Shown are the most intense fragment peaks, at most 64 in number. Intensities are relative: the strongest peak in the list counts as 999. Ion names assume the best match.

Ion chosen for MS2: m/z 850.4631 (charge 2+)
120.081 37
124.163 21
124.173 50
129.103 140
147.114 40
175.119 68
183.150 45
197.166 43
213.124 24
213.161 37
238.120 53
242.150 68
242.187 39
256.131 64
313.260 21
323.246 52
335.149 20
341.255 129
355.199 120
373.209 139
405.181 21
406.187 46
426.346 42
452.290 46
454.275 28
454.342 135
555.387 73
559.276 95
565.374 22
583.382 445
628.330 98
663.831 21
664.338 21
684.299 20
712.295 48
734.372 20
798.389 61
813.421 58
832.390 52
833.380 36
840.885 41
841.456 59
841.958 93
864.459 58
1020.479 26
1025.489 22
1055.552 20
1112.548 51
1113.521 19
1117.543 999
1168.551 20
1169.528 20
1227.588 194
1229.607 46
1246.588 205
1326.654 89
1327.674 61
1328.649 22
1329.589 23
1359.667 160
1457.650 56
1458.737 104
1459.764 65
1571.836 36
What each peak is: y1 +R 175.119, y2 +C(cam) 335.149, y3 +A 406.187, y6 +QTV 734.372, y9 +GTQ 1020.479, y10 +P 1117.543, y10 2+ 559.276, y11 +E 1246.588, y12 +L 1359.667, y13 +V 1458.737, y14 +L 1571.836, b2 +KL 242.187, b3 +V 341.255, b4 +L 454.342, b5 +E 583.382, b3-H2O 323.246, b5-H2O 565.374, a3 313.260, a4 426.346, a5 555.387, precursor-H2O 2+ 841.456, precursor-NH3 2+ 841.958, int(LV) 213.161, int(PGT-H2O) 238.120, int(PGT) 256.131
Plausible peptides:
1) KLVLEPGTQQTVAC(cam)R (firm)
Modifications: carbamidomethylation on C14
Explained intensity: 60%
Observed mass: 1698.912 Da
Residues whose order the peaks leave open: G7-Q9, Q10-V12
Probable second peptide in the scan: ATTVVDGLEGQPASPEK, 2+, precursor 849.93. Ions: y1 147.114, b4 373.209, y6 628.330, y12 1227.588, b14 1326.654

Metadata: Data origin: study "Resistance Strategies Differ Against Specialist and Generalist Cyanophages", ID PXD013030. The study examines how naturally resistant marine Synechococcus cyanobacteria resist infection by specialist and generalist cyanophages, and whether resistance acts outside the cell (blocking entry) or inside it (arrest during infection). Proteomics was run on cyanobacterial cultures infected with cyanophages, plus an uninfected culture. Sample details: organism: Synechococcus; treatment: cyanophage infection. Enzyme: trypsin. Recorded with HCD fragmentation (instrument: Q Exactive).